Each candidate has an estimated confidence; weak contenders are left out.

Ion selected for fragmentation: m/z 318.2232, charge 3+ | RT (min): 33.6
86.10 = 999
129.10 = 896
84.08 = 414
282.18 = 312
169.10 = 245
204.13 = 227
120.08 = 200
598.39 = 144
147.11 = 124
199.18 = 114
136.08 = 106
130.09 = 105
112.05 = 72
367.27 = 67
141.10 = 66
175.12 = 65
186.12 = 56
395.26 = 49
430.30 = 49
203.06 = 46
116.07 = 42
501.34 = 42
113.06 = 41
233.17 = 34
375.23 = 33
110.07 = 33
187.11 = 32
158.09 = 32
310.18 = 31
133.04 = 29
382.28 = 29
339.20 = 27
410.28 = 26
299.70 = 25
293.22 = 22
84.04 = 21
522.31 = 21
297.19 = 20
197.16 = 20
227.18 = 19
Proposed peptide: IIKPALIGK (near certain)
Calculated mass: 951.6481 Da
Precursor mass error: -0.3 ppm
Matched intensity: 74%
Cleavages seen: 6 of 8
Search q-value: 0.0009
Protein's organism: Toxoplasma gondii
Measured neutral mass: 951.648 Da
Identified fragments: 86.10 (imm. L/I), 129.10 (y1-H2O), 84.08 (imm. K-NH3), 282.18 (internal PAL), 204.13 (y2), 598.39 (y6), 147.11 (y1), 199.18 (a2), 130.09 (y1-NH3), 186.12 (y2-H2O), 395.26 (b8-NH3^2), 430.30 (y4), 501.34 (y5), 187.11 (y2-NH3), 410.28 (internal IKPA), 299.70 (y6^2), 297.19 (internal KPA), 227.18 (b2)

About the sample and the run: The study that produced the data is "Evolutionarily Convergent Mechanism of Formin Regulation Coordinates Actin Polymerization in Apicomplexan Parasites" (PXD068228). The sample was sourced from Toxoplasma gondii ME49. Recorded for this sample: strain: ME49; extract: in-gel tryptic digest. Protease for the digest: trypsin. Instrument: Orbitrap Eclipse.